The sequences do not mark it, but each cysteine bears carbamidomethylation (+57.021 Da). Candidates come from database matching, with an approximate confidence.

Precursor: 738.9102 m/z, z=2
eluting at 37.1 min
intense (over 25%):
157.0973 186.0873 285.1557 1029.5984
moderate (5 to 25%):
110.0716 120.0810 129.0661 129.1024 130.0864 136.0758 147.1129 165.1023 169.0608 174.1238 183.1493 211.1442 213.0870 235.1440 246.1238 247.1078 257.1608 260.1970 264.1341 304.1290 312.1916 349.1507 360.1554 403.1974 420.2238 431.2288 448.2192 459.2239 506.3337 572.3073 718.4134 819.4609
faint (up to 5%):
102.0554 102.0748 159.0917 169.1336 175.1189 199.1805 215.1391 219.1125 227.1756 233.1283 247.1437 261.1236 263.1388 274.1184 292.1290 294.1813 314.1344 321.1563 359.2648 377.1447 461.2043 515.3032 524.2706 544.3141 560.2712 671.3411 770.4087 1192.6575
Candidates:
1. VGQYPITPDFVLK, firm, 99%
Modifications: none
Monoisotopic mass: 1475.8024 Da
Error: +2.3 ppm
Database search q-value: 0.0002
From protein: Phosphoglucosamine mutase (glmM, A0A289G9L4)
Location: 17-29
Organism: Vibrio anguillarum
Neutral mass: 1475.806 Da
Order not shown by the fragments: V1-G2, P5-I6, P8-D9
Peak assignments: [(285.1557, "b3"), (157.0973, "b2"), (186.0873, "int GQ"), (1029.5984, "y9"), (120.0810, "imm(F)"), (183.1493, "int PI-CO"), (718.4134, "y6"), (136.0758, "imm(Y)"), (129.1024, "a2"), (360.1554, "int PDF"), (257.1608, "a3"), (147.1129, "y1"), (312.1916, "int PIT"), (459.2239, "int PDFV"), (211.1442, "int PI"), (264.1341, "int QY-CO"), (506.3337, "y4"), (213.0870, "int PD"), (260.1970, "y2"), (819.4609, "y7"), (420.2238, "a4"), (130.0864, "y1-NH3"), (349.1507, "int GQY"), (448.2192, "b4"), (572.3073, "int PDFVL"), (515.3032, "y9++"), (292.1290, "int QY"), (215.1391, "int IT"), (359.2648, "y3"), (294.1813, "int PIT-H2O"), (233.1283, "int YP-CO"), (671.3411, "int PITPDF"), (314.1344, "int TPD"), (247.1437, "int FV"), (261.1236, "int YP"), (1192.6575, "y10"), (461.2043, "int TPDF"), (524.2706, "int PITPD")]

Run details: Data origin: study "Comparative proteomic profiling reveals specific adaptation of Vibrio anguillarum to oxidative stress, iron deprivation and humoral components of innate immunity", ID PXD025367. The sample was sourced from Vibrio anguillarum. Protease used: trypsin. Data were collected with HCD fragmentation on Q Exactive.